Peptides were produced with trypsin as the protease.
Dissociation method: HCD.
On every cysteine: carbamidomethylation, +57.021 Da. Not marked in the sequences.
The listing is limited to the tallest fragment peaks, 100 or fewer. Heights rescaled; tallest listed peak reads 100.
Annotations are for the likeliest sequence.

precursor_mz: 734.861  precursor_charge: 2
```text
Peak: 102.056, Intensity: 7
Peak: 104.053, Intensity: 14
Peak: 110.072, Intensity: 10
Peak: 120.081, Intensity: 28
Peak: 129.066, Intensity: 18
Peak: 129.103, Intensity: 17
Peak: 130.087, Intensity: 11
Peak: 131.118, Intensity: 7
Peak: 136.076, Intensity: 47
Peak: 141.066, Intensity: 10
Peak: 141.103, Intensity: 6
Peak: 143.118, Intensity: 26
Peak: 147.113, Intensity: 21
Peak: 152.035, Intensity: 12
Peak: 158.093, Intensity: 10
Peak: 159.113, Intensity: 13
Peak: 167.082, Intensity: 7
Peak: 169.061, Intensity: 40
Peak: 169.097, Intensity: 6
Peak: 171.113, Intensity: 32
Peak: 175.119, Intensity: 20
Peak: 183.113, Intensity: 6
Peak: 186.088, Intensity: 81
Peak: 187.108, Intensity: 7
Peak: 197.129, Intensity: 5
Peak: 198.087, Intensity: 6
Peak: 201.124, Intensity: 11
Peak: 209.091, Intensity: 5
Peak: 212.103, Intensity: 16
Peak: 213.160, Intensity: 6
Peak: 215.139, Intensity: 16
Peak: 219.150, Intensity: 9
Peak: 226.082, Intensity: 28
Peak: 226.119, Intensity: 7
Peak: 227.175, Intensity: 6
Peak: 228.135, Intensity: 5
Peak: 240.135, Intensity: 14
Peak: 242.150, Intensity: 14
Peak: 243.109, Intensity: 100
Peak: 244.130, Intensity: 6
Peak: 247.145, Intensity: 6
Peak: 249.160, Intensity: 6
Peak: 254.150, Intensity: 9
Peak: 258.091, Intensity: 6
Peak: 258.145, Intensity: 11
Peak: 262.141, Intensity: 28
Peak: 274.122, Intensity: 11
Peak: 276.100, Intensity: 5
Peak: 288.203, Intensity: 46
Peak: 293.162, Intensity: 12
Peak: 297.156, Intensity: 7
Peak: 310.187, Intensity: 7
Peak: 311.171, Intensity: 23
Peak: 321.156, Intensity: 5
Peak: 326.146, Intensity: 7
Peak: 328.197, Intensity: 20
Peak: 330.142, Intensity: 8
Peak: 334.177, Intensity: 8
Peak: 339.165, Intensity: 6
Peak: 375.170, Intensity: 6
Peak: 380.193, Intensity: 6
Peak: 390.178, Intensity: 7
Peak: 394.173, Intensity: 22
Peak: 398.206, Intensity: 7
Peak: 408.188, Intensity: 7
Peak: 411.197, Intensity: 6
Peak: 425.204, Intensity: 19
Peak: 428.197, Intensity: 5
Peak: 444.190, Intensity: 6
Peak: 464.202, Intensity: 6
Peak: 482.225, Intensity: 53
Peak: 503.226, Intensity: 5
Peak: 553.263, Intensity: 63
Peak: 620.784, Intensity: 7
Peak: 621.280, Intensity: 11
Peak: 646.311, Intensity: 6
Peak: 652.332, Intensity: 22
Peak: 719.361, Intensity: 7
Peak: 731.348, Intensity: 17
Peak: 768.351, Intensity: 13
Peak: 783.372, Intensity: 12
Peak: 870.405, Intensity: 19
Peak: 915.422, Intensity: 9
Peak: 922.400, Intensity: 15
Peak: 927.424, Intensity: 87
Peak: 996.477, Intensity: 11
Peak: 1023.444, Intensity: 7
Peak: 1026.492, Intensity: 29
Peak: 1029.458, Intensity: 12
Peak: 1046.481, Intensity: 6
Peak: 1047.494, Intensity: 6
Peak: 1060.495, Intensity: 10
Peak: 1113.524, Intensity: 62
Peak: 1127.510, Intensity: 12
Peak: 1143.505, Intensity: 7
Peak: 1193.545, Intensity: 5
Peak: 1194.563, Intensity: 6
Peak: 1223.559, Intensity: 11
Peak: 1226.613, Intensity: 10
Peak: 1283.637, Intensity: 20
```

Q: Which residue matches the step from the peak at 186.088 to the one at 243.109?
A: The residue mass of glycine (G) is 57.021, which matches the gap of 57.021.

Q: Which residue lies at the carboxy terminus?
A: Residue: lysine (K).

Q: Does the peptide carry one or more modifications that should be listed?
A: No, there is none to report.

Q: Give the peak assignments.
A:
- 104.053: M immonium
- 129.066: int AG
- 129.103: y1-18
- 130.087: y1-17
- 136.076: Y immonium
- 143.118: int GL-28
- 147.113: y1
- 158.093: a2
- 159.113: int SV-28
- 169.061: b2-17
- 169.097: int SV-18
- 171.113: int GL
- 183.113: int LS-18
- 186.088: b2
- 187.108: int SV
- 201.124: int LS
- 226.082: b3-17
- 228.135: int VAG
- 240.135: int GLS-18
- 243.109: b3
- 244.130: y2-18
- 258.091: int GSM-18
- 258.145: int GLS
- 262.141: y2
- 276.100: int GSM
- 339.165: b4-17
- 375.170: int VGSM
- 425.204: y3
- 482.225: y4
- 553.263: y5
- 652.332: y6
- 783.372: y7
- 870.405: y8
- 927.424: y9
- 1026.492: y10
- 1113.524: y11
- 1226.613: y12
- 1283.637: y13

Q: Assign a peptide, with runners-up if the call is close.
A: GQGLSVGSMVAGYDK (prob. 99%)

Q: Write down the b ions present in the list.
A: b2 and b3.

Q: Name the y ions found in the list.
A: y1, y2, y3, y4, y5, y6, y7, y8, y9, y10, y11, y12 and y13.

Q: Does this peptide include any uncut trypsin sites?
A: None.

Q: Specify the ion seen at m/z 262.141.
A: m/z 262.141: y2, the last 2 residues (DK), charge 1+.